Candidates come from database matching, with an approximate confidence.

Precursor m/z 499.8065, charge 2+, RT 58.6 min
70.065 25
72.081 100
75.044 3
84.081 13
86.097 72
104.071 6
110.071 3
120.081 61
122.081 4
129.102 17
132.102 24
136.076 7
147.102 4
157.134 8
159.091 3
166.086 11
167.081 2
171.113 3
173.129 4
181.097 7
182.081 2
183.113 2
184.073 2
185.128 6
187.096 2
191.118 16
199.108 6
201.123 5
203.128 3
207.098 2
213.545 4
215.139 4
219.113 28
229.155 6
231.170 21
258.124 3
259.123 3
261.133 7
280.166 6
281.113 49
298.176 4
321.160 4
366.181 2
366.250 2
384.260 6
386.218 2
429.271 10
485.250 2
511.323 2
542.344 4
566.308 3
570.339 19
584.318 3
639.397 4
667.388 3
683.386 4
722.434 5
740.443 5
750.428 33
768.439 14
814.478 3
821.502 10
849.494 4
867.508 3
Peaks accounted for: {"y1+ +L": 132.102, "y2+ +V": 231.170, "y4+ +PT": 429.271, "y7+ +KAW": 814.478, "b2+ +LA": 185.128, "b4+ +KA": 384.260, "b5+ +W": 570.339, "b6+ +P": 667.388, "b7+ +T": 768.439, "b8+ +V": 867.508, "b4-H2O+": 366.250, "b7-H2O+": 750.428, "b8-H2O+": 849.494, "a2+": 157.134, "a5+": 542.344, "a6+": 639.397, "a7+": 740.443, "int. PT-CO": 171.113, "int. TV-CO": 173.129, "int. PT-H2O": 181.097, "int. TV-H2O": 183.113, "int. PT": 199.108, "int. TV": 201.123, "int. AW": 258.124, "int. PTV-H2O": 280.166, "int. PTV": 298.176, "int. KAW": 386.218, "imm. P": 70.065, "imm. V": 72.081, "imm. K-NH3": 84.081, "imm. L/I": 86.097, "imm. W": 159.091}
Suggested sequence: LAKAWPTVL
Chance of being right: 0.99
Other candidates: none found
Molecular formula: C49H79N11O11; Theoretical neutral mass: 997.5961 Da; Intensity explained: 60%; Cleavages seen: 6 of 8; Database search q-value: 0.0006; Source protein: Succinate dehydrogenase [ubiquinone] flavoprotein subunit, mitochondrial (SDHA, P31040); Residues: 18-26; Observed mass: 997.598 Da; Order not fixed by the main ion series: L1-A2, K3-A4

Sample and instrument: Species in the dataset: Homo sapiens and Human immunodeficiency virus 1. Conditions of this sample: strain: CD4.221-C*12:02; material: B lymphoblastoid cells; treatment: HIV-1 NL4-3 PolV472A infection; genotype: virus Pol V472A mutant; time: 3 days post infection; extract: HLA class I peptides (W6/32 immunoprecipitation); fraction: odd fraction pool. These peptides were analyzed without prior protease digestion. Acquisition instrument: Q Exactive HF.